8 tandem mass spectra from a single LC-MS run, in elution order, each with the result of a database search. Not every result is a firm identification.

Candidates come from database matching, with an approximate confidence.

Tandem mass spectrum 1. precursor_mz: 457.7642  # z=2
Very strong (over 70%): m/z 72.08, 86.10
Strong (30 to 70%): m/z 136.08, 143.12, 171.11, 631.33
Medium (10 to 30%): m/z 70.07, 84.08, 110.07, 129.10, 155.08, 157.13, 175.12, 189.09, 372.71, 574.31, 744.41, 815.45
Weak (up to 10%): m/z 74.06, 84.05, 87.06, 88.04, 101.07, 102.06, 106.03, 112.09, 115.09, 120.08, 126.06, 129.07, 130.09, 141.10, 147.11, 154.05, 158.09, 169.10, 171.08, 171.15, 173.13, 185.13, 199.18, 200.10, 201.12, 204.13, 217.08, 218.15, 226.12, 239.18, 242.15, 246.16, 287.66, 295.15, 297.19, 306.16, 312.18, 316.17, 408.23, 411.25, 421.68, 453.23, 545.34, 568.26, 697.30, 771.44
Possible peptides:
* VALGYVHR | firm, 99%
Explained peaks: 72.08 imm. V; 86.10 imm. L/I; 110.07 imm. H; 112.09 imm. R-NH3; 136.08 imm. Y; 143.12 a2+; 157.13 int AL-CO; 158.09 y1-NH3+; 171.11 b2+; 175.12 y1+; 185.13 int AL; 242.15 int ALG; 287.66 y4++; 295.15 y2-NH3+; 312.18 y2+; 316.17 y5++; 372.71 y6++; 408.23 y7++; 411.25 y3+; 574.31 y4+; 631.33 y5+; 744.41 y6+; 815.45 y7+

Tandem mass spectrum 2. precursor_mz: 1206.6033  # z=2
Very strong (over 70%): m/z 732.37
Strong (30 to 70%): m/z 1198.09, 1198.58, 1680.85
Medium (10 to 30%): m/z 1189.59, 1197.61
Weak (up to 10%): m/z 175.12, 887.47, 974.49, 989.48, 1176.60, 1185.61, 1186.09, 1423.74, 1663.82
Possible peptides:
* FRAELDQEQHAISGQGLGAQTR | tentative, 60%
Explained peaks: 175.12 y1+; 732.37 b6+; 887.47 y9+; 974.49 y10+; 989.48 b8+; 1197.61 p-H2O++; 1198.09 p-NH3++; 1423.74 y14+; 1663.82 y16-NH3+; 1680.85 y16+

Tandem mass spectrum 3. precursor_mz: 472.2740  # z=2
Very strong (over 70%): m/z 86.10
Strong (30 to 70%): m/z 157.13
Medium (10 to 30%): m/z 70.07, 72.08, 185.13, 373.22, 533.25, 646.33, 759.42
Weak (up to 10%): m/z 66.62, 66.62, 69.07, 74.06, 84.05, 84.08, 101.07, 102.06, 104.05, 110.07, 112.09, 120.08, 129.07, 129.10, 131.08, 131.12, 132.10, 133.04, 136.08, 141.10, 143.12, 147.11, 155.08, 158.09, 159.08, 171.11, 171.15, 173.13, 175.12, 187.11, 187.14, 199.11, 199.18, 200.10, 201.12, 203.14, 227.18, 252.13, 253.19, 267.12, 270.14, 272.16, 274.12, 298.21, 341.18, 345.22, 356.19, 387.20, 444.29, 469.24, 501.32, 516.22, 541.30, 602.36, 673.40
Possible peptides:
* ALILC[+57.0215]PTR | firm, 99%
Explained peaks: 70.07 imm. P; 74.06 imm. T; 86.10 imm. L/I; 112.09 imm. R-NH3; 133.04 imm. C(cam); 157.13 a2+; 158.09 y1-NH3+; 171.11 int PT-CO; 175.12 y1+; 185.13 b2+; 199.11 int PT; 199.18 int LI-CO; 227.18 int LI; 274.12 int LC[+57.0215]; 298.21 b3+; 356.19 y3-NH3+; 373.22 y3+; 516.22 y4-NH3+; 533.25 y4+; 646.33 y5+; 759.42 y6+
Apparently also in the isolation window: SAIASAVLGR (2+), giving 159.08 b2+; 272.16 b3+; 345.22 y3+; 444.29 y4+; 602.36 y6+; 673.40 y7+

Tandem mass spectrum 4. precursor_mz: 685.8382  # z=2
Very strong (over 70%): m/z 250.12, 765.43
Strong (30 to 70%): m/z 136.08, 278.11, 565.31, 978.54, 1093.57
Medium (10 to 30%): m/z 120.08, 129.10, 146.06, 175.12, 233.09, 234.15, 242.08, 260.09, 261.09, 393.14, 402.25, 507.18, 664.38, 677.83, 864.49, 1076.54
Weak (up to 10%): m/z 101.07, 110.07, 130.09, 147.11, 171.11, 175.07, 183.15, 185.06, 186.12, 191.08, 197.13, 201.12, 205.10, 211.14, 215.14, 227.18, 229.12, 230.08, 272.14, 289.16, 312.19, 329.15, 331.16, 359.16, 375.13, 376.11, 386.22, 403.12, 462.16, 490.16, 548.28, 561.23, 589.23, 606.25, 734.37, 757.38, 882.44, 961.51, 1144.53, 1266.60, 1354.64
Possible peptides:
* NYDNVTVYLNR | firm, 99%
Explained peaks: 136.08 imm. Y; 175.12 y1+; 201.12 int VT; 230.08 int DN; 250.12 a2+; 261.09 b2-NH3+; 272.14 y2-NH3+; 278.11 b2+; 289.16 y2+; 329.15 int DNV; 375.13 b3-H2O+; 376.11 b3-NH3+; 393.14 b3+; 402.25 y3+; 490.16 b4-NH3+; 507.18 b4+; 548.28 y4-NH3+; 565.31 y4+; 589.23 b5-NH3+; 606.25 b5+; 664.38 y5+; 765.43 y6+; 864.49 y7+; 961.51 y8-NH3+; 978.54 y8+; 1076.54 y9-NH3+; 1093.57 y9+

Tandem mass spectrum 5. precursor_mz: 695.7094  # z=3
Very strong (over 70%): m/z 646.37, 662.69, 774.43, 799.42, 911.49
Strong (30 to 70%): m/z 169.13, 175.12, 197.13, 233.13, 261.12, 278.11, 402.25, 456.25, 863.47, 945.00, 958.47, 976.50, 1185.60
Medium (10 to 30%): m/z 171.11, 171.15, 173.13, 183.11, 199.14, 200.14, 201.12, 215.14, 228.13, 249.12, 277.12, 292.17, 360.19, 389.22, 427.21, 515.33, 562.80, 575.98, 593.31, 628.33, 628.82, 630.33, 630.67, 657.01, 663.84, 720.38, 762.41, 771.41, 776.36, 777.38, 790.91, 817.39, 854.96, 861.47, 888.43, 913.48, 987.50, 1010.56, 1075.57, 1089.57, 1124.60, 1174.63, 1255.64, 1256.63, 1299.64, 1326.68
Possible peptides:
* VPYKGTLAMNVHQMLGGIR | firm, 99%
Explained peaks: 169.13 a2+; 171.11 int LG; 175.12 y1+; 197.13 b2+; 215.14 int TL; 228.13 int LGG; 233.13 int PY-CO; 261.12 int PY; 292.17 int YK; 360.19 b3+; 389.22 int PYK; 402.25 y4+; 456.25 y8++; 515.33 y5+; 562.80 y10++; 575.98 y16+++; 628.33 y11++; 630.33 y17+++; 630.67 y17+++ M+1; 646.37 y6+; 662.69 y18+++; 663.84 y12++; 720.38 b13++; 774.43 y7+; 777.38 b14-NH3++; 790.91 y15-NH3++; 799.42 y15++; 854.96 y16-NH3++; 863.47 y16++; 911.49 y8+; 945.00 y17++; 1010.56 y9+; 1075.57 b10+; 1124.60 y10+; 1174.63 b11+; 1255.64 y11+; 1326.68 y12+
Apparently also in the isolation window: FRAQESGLSIYNINPTVAYQVHDR (4+), giving 427.21 y3+; 817.39 y6+; 888.43 y7+; 987.50 y8+; 1089.57 b10+; 1185.60 y10+; 1299.64 y11+

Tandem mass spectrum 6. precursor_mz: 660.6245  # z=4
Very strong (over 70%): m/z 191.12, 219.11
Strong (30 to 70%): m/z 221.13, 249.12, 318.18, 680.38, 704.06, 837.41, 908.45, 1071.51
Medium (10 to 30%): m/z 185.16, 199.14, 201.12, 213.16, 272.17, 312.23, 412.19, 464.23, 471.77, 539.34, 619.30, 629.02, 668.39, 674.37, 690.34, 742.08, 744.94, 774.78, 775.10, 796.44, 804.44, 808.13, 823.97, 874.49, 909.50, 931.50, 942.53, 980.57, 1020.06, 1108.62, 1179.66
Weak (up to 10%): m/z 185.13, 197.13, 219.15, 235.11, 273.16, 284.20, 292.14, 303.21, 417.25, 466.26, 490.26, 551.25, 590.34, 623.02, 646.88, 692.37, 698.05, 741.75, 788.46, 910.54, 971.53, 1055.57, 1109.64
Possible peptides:
* AFVVLAPGHTASPVLAQALQEHVKR | firm, 99%
Explained peaks: 185.13 int LA; 185.16 int VL-CO; 191.12 a2+; 197.13 int PV; 199.14 int VV; 213.16 int VL; 219.11 b2+; 284.20 int VLA; 292.14 int PGH; 303.21 y2+; 312.23 int VVL; 318.18 b3+; 417.25 b4+; 464.23 int PGHTA; 539.34 y4+; 590.34 y10++; 629.02 y17+++; 646.88 y11++; 668.39 y5+; 674.37 b14++; 680.38 y19+++; 704.06 y20+++; 741.75 y21+++; 744.94 y13++; 774.78 y22+++; 775.10 y22+++ M+1; 788.46 y14++; 796.44 y6+; 823.97 y15++; 874.49 y16++; 971.53 y18++; 980.57 y8+; 1020.06 y19++; 1055.57 y20++; 1108.62 y9+; 1179.66 y10+

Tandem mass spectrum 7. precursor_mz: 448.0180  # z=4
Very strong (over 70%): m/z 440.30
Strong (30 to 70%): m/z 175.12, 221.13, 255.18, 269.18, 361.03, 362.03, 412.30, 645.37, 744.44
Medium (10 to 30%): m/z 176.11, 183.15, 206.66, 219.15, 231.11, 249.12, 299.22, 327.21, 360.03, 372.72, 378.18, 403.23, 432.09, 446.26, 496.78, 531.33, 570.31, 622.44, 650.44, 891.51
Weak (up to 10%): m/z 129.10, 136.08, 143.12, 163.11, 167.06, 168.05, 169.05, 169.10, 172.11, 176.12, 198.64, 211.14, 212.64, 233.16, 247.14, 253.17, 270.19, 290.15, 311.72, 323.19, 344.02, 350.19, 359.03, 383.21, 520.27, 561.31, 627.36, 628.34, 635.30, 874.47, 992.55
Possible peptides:
* LRGIPIFTFVNKLDR | firm, 99%
Explained peaks: 175.12 y1+; 183.15 int IP-CO; 211.14 int IP; 219.15 int FV-CO; 221.13 int FT-CO; 231.11 int FT-H2O; 247.14 int FV; 249.12 int FT; 253.17 b2-NH3+; 269.18 b5++; 270.19 b2+; 290.15 y2+; 299.22 a3+; 323.19 y5++; 327.21 b3+; 372.72 y6++; 403.23 y3+; 412.30 a4+; 440.30 b4+; 446.26 y7++; 496.78 y8++; 531.33 y4+; 561.31 y9-H2O++; 570.31 y9++; 622.44 a6+; 627.36 y5-H2O+; 628.34 y5-NH3+; 645.37 y5+; 650.44 b6+; 744.44 y6+; 874.47 y7-NH3+; 891.51 y7+; 992.55 y8+

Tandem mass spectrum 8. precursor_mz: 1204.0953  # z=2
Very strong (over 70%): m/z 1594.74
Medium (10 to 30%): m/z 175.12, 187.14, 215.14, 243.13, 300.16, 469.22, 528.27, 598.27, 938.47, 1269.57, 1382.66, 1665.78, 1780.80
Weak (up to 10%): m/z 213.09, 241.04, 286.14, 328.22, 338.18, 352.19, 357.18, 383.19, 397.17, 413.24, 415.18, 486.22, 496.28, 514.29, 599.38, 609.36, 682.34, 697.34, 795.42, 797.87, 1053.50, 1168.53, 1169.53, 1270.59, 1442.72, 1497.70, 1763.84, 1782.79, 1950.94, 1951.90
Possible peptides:
* TILEGLDAPDLTDDQLVEMYR | tentative, 50%
* TLLEGLDAPDLTDDQLVEMYR | tentative, 50%
The sequence fits with Ile and with Leu.
Explained peaks under the best match: 175.12 y1+; 187.14 a2+; 213.09 int PD; 215.14 b2+; 243.13 int LE; 286.14 int GLD; 300.16 int LEG; 328.22 b3+; 338.18 y2+; 357.18 int DQL; 413.24 int ILEG; 415.18 int EGLD; 469.22 y3+; 496.28 b5-H2O+; 514.29 b5+; 598.27 y4+; 609.36 b6-H2O+; 697.34 y5+; 795.42 b8-H2O+; 797.87 y13++; 938.47 y7+; 1053.50 y8+; 1168.53 y9+; 1269.57 y10+; 1382.66 y11+; 1497.70 y12+; 1594.74 y13+; 1665.78 y14+; 1780.80 y15+

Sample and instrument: Source species: Myxococcus xanthus DK 1622. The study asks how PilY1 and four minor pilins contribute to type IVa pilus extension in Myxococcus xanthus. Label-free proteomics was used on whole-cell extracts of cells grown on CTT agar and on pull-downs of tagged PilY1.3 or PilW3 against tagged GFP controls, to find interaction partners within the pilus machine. Conditions of this sample: strain: DK1622 derivative. Peptides were generated by digestion with trypsin. Mass spectrometer: Q Exactive.